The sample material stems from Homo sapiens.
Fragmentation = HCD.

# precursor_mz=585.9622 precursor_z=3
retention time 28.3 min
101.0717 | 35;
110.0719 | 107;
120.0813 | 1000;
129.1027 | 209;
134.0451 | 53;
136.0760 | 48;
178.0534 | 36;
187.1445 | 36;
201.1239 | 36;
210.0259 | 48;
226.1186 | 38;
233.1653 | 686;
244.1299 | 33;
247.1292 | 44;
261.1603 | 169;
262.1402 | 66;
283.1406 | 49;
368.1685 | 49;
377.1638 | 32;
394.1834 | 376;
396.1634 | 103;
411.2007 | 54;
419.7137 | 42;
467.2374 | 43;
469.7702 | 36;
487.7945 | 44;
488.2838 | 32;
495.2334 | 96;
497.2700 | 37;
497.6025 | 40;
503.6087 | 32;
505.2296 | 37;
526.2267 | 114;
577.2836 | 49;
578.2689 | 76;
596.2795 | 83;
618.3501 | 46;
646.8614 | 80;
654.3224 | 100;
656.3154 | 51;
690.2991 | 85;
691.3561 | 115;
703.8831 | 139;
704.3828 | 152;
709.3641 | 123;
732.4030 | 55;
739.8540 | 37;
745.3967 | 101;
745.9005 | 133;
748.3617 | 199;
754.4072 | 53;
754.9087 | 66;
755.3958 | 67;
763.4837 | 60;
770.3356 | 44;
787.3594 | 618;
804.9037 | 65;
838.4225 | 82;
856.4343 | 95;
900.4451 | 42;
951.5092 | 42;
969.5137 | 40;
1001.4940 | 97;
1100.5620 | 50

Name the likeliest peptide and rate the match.
FLSNGHVTIPGQQDKD
How sure: secure

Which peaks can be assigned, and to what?
  101.07 Imm-Q
  110.07 Imm-H
  120.08 Imm-F
  134.05 y1+
  201.12 int(LS)
  233.17 a2+
  244.13 y2-H2O+
  261.16 b2+
  262.14 y2+
  283.14 int(PGQ)
  377.16 y3+
  394.18 y7++
  396.16 int(SNGH)
  411.20 int(PGQQ)
  419.71 b8-H2O++
  505.23 y4+
  526.23 int(PGQQD)
  654.32 int(PGQQDK)
  656.32 b6+
  690.30 y6+
  739.85 y14-NH3++
  748.36 y14++
  770.34 y7-NH3+
  787.36 y7+
  804.90 y15++
  838.42 b8-H2O+
  856.43 b8+
  900.45 y8+
  951.51 b9-H2O+
  969.51 b9+
  1001.49 y9+
  1100.56 y10+